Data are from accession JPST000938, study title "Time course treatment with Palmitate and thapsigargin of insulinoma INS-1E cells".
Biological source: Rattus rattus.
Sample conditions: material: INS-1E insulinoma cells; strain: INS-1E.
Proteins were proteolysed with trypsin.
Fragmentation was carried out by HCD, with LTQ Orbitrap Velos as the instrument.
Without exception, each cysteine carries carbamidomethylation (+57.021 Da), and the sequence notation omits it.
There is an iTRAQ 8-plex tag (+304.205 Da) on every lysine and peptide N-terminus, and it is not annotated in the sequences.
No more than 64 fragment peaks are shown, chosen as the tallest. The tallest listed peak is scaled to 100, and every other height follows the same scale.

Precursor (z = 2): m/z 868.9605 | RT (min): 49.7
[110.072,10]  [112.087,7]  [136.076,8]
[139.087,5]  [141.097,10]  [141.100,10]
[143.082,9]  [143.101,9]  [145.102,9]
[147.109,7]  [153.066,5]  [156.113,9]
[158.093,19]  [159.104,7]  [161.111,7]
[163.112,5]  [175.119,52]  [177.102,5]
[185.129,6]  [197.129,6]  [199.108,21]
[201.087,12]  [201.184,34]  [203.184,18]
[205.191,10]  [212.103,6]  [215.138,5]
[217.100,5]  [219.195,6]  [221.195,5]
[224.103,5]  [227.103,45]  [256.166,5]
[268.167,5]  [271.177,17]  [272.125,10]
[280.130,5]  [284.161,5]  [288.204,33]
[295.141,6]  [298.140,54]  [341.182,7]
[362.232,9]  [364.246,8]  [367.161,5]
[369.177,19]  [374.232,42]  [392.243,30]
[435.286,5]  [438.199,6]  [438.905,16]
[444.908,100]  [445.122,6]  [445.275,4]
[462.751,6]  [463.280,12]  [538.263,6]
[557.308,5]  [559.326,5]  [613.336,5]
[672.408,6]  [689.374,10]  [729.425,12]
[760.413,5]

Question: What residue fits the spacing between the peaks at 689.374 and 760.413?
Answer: The peaks are 71.039 apart, matching alanine (A) with residue mass 71.037.

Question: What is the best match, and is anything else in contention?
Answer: SAPEAASM(ox)LAAELR - very high

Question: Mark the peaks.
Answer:
298.140,internal APE
175.119,y1
288.204,y2
392.243,b1
158.093,y1-NH3
369.177,internal APEA
271.177,y2-NH3
463.280,b2
272.125,internal EAA
689.374,b4
364.246,a1
112.087,R-NH3 immonium
672.408,y6
435.286,a2
760.413,b5
280.130,internal APE-H2O
559.326,y5
256.166,internal LAA
445.275,b2-H2O

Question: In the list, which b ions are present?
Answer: b1, b2, b4 and b5.

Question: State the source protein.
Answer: Scavenger receptor class F, member 2 (Scarf2, D3ZBQ5, Rattus norvegicus), residues 742 to 755.

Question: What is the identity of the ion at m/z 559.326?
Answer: The ion observed at m/z 559.326 is y5. It represents the last 5 residues (AAELR), charge 1+.